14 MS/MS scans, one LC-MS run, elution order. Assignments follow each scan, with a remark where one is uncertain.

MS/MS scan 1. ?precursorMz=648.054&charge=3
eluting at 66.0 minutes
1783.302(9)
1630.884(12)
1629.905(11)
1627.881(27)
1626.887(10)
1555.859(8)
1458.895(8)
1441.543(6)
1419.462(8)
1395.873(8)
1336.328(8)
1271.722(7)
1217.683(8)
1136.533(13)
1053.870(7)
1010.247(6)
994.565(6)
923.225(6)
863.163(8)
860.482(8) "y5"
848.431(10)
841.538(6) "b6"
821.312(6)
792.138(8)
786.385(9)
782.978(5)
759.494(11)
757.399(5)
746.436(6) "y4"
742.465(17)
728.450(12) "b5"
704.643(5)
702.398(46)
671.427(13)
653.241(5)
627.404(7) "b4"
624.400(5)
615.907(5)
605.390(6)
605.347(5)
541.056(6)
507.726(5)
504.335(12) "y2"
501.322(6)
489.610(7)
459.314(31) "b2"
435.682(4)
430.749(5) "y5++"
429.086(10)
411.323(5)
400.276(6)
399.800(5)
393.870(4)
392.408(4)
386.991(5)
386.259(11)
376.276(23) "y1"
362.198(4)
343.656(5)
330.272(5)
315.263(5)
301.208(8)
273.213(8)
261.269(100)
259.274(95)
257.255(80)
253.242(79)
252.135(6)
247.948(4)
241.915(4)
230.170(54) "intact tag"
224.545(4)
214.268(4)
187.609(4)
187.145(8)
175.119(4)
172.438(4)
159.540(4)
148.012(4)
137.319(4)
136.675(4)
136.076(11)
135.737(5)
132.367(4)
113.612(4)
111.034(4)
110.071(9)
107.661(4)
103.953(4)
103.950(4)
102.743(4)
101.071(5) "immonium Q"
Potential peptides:
1. TK[TMT6plex]PATIQLNNQQK[TMT6plex] (prob. 90%)

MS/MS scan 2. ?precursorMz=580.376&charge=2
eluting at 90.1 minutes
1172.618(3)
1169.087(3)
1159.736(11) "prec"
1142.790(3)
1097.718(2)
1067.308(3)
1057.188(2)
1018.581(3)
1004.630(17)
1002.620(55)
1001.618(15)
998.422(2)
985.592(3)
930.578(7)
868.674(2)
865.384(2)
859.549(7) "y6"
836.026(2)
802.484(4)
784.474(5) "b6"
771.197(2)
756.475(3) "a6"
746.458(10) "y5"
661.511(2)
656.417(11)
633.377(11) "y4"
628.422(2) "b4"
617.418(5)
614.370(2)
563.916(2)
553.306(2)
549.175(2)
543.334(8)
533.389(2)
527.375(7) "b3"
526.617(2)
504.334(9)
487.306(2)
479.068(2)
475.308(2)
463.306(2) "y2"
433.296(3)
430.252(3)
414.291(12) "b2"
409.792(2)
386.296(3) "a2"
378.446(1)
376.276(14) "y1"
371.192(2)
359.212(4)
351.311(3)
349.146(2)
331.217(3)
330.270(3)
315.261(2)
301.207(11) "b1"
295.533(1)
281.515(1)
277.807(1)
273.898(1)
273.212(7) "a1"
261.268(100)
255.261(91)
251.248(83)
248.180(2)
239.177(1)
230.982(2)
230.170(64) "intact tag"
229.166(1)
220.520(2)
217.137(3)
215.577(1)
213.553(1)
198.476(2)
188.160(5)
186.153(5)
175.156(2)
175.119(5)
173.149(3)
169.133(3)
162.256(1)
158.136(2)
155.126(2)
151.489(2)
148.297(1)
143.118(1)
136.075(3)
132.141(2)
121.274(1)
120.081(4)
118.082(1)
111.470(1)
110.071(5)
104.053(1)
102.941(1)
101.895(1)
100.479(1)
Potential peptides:
1. [TMT6plex]-ALLTS[Dehydrated]SK[TMT6plex] (prob. 35%)

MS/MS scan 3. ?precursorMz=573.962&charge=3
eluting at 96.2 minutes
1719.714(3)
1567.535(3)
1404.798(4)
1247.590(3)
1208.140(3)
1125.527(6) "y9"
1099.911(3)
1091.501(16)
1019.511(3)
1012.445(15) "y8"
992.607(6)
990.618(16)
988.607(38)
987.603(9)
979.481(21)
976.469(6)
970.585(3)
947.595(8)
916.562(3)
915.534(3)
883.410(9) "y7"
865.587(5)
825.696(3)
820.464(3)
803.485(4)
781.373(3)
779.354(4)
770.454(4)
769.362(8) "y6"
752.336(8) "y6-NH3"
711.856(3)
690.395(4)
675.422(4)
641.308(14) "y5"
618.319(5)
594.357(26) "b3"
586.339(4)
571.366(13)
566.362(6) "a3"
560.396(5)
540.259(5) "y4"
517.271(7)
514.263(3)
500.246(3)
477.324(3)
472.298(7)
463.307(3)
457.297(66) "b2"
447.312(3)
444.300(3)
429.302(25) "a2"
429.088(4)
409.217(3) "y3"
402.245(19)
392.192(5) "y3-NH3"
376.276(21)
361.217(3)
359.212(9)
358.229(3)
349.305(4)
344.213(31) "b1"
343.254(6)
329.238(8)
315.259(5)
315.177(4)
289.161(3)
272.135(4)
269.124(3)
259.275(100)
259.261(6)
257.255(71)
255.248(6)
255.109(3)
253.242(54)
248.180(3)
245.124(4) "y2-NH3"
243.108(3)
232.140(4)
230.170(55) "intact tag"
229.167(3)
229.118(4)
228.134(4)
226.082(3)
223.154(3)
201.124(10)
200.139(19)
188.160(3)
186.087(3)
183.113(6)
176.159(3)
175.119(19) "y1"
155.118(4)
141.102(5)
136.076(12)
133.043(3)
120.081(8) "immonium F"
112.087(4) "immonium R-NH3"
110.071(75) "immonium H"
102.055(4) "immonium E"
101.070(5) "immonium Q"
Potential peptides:
1. [TMT6plex]-NIHLENQTMFSR with an M+1 precursor (prob. 90%)

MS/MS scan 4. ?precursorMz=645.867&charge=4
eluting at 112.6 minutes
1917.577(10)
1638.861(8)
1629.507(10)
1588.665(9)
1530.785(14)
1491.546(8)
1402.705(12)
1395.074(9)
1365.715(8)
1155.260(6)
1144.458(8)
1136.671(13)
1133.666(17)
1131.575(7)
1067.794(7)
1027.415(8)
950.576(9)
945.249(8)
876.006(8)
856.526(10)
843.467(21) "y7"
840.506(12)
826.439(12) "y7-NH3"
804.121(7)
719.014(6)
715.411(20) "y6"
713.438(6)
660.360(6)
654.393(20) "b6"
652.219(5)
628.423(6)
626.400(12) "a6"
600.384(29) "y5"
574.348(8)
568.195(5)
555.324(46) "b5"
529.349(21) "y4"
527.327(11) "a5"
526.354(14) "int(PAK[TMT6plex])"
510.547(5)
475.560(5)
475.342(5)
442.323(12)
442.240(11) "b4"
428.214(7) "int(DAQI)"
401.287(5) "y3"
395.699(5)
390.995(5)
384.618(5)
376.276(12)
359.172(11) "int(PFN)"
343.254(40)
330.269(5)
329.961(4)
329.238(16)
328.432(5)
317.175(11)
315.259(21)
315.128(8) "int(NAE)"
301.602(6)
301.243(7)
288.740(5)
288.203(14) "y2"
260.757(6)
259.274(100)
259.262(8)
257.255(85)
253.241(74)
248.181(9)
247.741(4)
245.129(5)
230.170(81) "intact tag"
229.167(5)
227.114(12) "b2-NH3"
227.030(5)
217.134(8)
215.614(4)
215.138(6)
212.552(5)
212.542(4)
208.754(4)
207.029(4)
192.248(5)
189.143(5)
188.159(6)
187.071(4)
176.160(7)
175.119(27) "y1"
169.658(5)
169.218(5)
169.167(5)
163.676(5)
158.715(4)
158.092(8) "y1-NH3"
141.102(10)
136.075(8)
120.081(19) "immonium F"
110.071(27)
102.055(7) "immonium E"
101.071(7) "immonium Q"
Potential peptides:
1. SRPTIVPAK[TMT6plex]PFNAEQDAQILR (prob. 99%)

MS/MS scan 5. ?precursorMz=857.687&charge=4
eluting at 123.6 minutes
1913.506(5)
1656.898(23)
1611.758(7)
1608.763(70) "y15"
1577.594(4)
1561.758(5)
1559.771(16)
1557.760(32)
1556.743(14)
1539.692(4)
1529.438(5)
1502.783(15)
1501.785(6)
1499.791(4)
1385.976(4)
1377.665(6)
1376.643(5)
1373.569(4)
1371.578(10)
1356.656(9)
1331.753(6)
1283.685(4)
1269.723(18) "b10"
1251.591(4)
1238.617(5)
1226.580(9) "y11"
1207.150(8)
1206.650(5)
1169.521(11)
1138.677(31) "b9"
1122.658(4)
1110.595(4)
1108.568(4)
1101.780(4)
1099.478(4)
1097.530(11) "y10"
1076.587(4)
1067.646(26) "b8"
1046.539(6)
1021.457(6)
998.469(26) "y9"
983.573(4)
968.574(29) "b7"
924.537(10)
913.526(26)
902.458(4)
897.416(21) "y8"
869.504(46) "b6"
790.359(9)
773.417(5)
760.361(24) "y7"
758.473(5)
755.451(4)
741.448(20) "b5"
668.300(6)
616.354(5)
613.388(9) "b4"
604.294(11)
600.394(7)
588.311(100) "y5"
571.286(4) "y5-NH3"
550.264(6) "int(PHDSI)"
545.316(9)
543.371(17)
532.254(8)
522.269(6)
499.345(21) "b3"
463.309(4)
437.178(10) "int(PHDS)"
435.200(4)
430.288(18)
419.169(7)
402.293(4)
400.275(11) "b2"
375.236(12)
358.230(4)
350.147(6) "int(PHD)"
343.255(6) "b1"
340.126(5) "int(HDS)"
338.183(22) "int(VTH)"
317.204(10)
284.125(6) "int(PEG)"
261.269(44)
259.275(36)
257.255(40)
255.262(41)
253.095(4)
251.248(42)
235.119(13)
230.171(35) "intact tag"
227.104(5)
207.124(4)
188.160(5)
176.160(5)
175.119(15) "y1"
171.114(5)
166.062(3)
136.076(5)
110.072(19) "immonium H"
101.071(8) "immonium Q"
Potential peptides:
1. [TMT6plex]-LGVNQQVVAMPHDSIPEGVEVTHGDPNTTR with an M+1 precursor (prob. 99%)

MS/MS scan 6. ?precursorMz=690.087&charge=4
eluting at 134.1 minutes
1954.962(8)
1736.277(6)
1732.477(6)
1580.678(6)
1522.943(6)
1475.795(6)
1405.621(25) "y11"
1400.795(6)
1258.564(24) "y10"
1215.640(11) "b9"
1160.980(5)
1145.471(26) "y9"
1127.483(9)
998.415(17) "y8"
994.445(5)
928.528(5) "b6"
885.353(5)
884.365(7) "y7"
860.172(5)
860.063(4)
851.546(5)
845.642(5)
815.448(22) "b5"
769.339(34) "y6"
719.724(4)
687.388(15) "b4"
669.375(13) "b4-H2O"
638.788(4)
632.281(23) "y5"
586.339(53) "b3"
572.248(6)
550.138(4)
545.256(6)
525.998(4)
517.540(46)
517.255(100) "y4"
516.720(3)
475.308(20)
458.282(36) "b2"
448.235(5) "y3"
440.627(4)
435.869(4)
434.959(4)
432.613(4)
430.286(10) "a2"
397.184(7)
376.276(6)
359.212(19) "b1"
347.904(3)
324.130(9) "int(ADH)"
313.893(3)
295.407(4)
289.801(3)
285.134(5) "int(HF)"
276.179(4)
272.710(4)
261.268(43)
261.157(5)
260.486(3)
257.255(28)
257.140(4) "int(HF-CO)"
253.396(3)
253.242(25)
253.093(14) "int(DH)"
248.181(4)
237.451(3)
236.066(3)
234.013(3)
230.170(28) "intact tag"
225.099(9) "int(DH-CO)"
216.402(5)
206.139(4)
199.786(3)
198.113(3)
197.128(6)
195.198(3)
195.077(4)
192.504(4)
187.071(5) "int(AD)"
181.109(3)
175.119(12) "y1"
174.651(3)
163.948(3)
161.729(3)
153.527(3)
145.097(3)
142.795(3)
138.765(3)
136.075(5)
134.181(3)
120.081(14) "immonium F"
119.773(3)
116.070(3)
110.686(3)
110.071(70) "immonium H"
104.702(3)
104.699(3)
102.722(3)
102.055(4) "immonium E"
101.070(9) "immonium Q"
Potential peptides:
1. [TMT6plex]-EVQTQLTADHFLFNDHDS[Dehydrated]C[Carbamidomethyl]LR (prob. 90%)

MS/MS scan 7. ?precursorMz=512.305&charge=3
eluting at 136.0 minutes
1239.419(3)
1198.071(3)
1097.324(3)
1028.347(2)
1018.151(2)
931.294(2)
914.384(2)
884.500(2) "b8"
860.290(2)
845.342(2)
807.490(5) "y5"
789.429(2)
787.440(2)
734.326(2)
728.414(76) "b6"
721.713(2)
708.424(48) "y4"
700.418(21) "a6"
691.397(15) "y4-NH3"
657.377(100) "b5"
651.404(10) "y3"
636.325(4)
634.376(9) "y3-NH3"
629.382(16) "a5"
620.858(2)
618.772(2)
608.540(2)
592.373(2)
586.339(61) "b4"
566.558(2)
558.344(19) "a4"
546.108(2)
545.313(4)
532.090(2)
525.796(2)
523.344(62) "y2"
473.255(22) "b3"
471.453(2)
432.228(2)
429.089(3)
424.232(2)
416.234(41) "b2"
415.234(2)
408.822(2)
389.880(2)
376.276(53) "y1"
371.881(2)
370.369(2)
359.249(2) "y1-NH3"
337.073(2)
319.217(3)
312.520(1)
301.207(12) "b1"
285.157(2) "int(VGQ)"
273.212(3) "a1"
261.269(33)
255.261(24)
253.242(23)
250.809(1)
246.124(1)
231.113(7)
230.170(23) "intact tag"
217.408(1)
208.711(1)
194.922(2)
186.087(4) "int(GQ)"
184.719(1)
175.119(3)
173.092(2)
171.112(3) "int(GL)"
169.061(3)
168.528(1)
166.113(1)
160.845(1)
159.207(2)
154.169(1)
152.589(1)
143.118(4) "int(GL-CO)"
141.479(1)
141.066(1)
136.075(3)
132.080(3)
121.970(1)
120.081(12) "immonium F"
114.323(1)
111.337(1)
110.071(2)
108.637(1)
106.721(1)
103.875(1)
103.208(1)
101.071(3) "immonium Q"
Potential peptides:
1. [TMT6plex]-AN[Deamidated]GLAAVGQFK[TMT6plex] (prob. 99%)

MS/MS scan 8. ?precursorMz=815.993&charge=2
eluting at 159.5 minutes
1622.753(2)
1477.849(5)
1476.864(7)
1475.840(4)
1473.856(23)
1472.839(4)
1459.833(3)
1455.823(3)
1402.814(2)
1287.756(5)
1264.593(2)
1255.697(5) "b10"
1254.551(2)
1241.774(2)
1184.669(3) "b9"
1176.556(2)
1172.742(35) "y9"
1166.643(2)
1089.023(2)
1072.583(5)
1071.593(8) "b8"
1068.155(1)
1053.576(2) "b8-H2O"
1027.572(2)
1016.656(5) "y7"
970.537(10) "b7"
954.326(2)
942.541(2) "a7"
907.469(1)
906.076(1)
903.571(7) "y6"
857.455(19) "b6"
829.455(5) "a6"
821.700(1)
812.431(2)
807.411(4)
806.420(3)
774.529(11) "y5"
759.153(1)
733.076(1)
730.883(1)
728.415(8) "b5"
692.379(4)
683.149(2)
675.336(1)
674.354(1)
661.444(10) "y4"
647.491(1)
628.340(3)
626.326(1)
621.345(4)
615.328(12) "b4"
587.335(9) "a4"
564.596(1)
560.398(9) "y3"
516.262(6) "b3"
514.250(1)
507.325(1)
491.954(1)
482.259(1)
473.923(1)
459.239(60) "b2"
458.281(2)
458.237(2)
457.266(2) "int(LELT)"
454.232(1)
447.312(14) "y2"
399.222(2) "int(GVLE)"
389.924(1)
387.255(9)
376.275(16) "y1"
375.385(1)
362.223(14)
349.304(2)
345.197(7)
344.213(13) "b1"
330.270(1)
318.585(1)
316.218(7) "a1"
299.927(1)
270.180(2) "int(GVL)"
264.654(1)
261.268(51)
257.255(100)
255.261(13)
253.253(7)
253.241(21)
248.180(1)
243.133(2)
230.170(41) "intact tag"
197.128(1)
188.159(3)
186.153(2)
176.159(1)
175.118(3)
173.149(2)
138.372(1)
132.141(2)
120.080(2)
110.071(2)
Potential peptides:
1. [TMT6plex]-NN[Deamidated]GVLELTLAK[TMT6plex] (prob. 99%)

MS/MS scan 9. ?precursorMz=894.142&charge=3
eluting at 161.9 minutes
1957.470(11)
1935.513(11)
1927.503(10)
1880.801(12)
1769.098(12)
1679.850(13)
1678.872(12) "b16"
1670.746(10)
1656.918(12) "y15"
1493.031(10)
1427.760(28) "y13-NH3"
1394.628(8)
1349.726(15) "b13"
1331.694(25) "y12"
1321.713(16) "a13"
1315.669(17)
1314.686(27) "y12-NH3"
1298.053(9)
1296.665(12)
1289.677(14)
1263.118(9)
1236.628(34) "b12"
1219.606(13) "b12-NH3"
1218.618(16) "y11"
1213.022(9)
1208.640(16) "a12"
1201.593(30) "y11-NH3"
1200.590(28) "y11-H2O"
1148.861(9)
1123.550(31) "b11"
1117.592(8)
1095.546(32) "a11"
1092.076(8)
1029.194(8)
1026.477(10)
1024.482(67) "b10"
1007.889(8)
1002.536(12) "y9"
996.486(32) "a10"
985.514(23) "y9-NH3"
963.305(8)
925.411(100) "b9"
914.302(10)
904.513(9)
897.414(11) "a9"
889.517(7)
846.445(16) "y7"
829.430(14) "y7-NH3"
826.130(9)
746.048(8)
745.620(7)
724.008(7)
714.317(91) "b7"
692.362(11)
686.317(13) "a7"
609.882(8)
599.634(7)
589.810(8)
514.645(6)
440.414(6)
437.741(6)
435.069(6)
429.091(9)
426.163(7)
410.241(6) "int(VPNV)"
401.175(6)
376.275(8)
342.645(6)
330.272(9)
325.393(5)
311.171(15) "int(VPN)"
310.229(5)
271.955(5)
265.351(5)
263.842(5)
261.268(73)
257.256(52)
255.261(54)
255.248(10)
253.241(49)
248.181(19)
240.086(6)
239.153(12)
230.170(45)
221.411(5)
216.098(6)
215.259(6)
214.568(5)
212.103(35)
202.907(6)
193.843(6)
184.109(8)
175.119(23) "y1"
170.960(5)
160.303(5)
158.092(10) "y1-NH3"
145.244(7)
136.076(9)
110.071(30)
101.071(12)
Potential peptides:
1. NGDRDGVPNVVIILTDGVSNINSRR (prob. 45%)
2. NGDRDGVPNVVLILTDGVSNINSRR (prob. 45%)

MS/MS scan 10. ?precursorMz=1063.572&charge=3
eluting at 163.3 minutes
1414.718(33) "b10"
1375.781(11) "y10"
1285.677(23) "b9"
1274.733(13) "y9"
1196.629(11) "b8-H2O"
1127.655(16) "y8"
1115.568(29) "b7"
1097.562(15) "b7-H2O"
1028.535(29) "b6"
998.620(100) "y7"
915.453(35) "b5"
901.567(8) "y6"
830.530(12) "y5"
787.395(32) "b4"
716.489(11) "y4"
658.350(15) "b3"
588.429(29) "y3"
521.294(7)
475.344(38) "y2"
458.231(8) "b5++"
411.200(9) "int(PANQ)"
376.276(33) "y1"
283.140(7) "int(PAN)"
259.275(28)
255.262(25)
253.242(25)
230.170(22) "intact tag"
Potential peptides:
1. [TMT6plex]-AYH[Carbamidomethyl]EQLSVAEITNATFEPANQLVK[TMT6plex] (prob. 35%)

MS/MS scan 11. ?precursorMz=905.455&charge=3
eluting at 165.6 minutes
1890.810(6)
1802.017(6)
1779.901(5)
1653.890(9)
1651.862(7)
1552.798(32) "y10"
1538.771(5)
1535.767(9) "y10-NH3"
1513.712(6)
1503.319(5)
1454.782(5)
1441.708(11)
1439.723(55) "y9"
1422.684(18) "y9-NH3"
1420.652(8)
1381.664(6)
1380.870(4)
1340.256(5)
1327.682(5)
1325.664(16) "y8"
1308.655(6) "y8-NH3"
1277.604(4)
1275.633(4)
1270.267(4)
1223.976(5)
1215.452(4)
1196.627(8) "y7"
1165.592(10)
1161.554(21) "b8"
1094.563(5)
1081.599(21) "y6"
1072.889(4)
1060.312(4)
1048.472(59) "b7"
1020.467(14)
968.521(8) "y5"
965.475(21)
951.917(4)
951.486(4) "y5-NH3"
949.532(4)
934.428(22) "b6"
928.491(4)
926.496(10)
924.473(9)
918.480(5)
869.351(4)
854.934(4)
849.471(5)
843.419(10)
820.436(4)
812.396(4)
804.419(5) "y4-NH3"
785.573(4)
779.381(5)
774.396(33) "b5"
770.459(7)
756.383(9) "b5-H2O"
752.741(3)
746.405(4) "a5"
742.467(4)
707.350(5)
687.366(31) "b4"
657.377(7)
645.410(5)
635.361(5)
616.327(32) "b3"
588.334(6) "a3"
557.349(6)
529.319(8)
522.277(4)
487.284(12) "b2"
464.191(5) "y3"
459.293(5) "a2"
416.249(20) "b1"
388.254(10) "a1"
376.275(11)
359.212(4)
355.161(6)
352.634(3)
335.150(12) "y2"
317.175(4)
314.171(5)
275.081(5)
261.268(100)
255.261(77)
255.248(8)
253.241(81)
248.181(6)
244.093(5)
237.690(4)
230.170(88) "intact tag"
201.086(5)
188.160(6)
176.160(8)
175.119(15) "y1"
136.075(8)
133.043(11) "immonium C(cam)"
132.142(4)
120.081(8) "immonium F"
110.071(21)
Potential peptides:
1. [TMT6plex]-WAEASC[Carbamidomethyl]NIINEDLFK[TMT6plex]EC[Carbamidomethyl]R with an M+1 precursor (prob. 99%)

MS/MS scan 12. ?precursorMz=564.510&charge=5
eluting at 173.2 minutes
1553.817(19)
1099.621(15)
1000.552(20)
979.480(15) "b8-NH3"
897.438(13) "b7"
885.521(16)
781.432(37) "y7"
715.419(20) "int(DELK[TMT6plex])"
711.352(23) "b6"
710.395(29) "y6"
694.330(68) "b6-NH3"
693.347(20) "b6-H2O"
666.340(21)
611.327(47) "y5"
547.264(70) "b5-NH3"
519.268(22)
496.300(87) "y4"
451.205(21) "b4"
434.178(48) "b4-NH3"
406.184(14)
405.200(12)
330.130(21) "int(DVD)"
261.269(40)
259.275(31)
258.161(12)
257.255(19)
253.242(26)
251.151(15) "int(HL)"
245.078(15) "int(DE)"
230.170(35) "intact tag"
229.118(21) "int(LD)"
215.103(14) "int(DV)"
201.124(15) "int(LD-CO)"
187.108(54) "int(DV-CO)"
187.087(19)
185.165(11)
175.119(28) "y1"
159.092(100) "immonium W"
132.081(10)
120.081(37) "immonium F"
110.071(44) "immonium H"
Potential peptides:
1. QGQHLFWVLDVDELK[TMT6plex]AVDHLAR (prob. 90%)

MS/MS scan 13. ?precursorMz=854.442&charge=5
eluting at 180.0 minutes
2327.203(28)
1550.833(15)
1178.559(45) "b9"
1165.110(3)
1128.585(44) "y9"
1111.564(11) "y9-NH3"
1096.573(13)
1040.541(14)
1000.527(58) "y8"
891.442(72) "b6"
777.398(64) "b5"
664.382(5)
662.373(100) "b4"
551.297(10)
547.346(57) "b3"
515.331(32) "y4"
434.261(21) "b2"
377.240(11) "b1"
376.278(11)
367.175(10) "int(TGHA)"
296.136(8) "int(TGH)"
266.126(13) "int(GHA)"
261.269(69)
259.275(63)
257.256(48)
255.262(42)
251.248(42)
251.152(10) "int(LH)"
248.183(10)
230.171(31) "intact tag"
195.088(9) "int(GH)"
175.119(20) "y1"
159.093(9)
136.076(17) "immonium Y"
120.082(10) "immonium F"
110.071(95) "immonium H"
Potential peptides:
1. [TMT6plex]-FGLDN[Deamidated]NTADVTGHALALHLNEAYK[TMT6plex]DQPC[Carbamidomethyl]LDLINR (prob. 85%)

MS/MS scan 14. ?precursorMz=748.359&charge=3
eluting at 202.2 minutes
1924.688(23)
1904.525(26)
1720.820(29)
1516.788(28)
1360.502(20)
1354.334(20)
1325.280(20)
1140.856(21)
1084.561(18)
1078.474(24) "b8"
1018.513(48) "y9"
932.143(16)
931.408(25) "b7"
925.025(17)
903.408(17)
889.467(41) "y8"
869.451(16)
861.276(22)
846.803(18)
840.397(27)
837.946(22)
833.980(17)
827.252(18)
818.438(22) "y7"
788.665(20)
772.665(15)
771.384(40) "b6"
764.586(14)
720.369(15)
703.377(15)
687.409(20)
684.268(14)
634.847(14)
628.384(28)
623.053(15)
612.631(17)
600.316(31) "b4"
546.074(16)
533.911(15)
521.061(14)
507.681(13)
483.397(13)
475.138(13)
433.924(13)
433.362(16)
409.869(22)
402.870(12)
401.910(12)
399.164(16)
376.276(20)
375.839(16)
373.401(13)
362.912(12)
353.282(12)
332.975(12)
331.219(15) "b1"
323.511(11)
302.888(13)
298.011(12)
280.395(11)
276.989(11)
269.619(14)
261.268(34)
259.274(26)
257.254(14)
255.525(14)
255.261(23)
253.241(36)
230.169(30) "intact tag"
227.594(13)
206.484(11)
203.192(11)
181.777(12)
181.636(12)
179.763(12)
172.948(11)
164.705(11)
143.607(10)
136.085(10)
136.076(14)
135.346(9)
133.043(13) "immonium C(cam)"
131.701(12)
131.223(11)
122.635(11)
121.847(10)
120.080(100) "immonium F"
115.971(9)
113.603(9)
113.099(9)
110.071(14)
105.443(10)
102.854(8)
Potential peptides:
1. [TMT6plex]-TPGN[Deamidated]GNC[Carbamidomethyl]FFEAISSQLDR (prob. 85%)

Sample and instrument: Species sampled: Mytilus galloprovincialis. Digestion protease: trypsin. The mass spectrometer was LTQ Orbitrap Elite.